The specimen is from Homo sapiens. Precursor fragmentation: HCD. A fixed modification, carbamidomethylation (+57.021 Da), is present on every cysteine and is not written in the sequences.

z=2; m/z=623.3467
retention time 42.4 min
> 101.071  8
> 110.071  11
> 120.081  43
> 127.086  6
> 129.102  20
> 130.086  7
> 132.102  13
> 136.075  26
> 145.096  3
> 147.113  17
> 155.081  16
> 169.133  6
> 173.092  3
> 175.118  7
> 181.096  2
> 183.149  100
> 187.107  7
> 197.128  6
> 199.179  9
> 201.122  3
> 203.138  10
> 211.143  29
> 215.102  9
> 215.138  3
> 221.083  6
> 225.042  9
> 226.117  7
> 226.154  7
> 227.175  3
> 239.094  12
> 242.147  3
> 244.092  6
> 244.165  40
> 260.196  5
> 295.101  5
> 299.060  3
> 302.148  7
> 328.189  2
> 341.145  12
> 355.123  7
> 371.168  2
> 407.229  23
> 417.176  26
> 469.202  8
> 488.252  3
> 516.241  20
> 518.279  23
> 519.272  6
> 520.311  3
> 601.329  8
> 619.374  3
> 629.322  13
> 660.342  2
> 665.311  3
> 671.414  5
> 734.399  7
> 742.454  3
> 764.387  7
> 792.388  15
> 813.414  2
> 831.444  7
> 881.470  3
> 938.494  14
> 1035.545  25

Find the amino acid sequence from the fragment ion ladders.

Taking the precursor at m/z 623.3467 with its charge of 2+, we get a neutral mass of 1244.679 Da.

y series | from C-terminus | start H2O + H+ (19.018):
y1 147.113: +128.095 = K
y2 244.165: +97.052 = P
y3 407.229: +163.064 = Y
y4 520.311: +113.082 = L/I
y5 619.374: +99.063 = V
y6 734.399: +115.025 = D
y7 881.470: +147.071 = F
y8 938.494: +57.024 = G
y9 1035.545: +97.051 = P
From the final y ion to the whole peptide (MH+): 210.14 = perhaps L/I + P (order unknown)

Reading, N- to C-terminus: [gap 210.14]PGFDVLYPK (unresolved stretches are given as masses). I and L are not distinguished.

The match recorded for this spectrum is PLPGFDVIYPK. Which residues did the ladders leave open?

210.14 = PL (calculated 210.137)
Total: 1244.681 Da calculated, 1244.679 Da from the precursor.

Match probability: 0.99
Peak labels:
120.081  F immonium
127.086  PG-CO internal
129.102  y1-H2O+
130.086  y1-NH3+
136.075  Y immonium
147.113  y1+
155.081  PG internal
183.149  a2+
187.107  DV-CO internal
211.143  b2+
215.102  DV internal
226.154  y2-H2O+
244.165  y2+
302.148  PGF internal
407.229  y3+
417.176  PGFD internal
516.241  PGFDV internal
518.279  y9++
520.311  y4+
619.374  y5+
734.399  y6+
881.470  y7+
938.494  y8+
1035.545  y9+